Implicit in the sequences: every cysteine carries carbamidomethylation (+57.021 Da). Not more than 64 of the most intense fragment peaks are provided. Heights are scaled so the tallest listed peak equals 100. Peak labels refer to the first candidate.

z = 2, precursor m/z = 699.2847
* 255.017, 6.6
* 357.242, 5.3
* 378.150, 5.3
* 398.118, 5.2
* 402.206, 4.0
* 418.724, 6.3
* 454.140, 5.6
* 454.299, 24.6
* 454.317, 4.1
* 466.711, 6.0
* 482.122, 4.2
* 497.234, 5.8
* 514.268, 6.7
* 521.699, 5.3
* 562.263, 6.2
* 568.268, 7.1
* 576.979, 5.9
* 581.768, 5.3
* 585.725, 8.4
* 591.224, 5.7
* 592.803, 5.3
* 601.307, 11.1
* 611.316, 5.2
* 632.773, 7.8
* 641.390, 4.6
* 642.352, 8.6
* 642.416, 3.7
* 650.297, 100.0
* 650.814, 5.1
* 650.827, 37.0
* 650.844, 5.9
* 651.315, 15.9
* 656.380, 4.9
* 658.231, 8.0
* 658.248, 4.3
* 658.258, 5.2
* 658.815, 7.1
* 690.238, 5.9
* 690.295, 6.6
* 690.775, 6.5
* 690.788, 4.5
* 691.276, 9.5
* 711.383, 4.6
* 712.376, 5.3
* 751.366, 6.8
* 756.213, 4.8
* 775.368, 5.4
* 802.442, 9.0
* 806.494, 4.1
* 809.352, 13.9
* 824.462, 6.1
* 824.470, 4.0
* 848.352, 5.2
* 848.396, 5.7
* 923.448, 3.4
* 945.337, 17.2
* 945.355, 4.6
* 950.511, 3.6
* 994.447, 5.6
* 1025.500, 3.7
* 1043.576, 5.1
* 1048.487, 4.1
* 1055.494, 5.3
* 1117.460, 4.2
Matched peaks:
642.352  y6
809.352  y7 +S(+79.97)
756.213  b6
711.383  y7-H3PO4
824.462  y8-H3PO4
1048.487  y10-H3PO4
581.768  y11-H3PO4(2+)
378.150  b4-H3PO4
658.231  b6-H3PO4
650.297  precursor-H3PO4(2+)
690.775  precursor-NH3(2+)
691.276  precursor-NH3(2+) 13C
Sequence: HNGS(+79.97)LS(+79.97)PGLEAR
Conf.: 0.90
Modified residues: phosphorylation on S4 and phosphorylation on S6 | Elemental formula: C51H86N18O24P2 | Calculated monoisotopic mass: 1396.5538 Da | Protein: 182 kDa tankyrase-1-binding protein (TNKS1BP1, Q9C0C2) | Residues: 1380-1391 | Organism: Homo sapiens | Residues the ladder does not order: H1-L5, P7-R12

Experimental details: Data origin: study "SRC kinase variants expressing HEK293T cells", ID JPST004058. Sample organism: Homo sapiens. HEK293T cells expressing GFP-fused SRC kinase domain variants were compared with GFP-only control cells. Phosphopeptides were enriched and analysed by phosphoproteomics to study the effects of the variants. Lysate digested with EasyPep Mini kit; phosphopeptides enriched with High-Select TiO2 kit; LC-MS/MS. Digested with trypsin.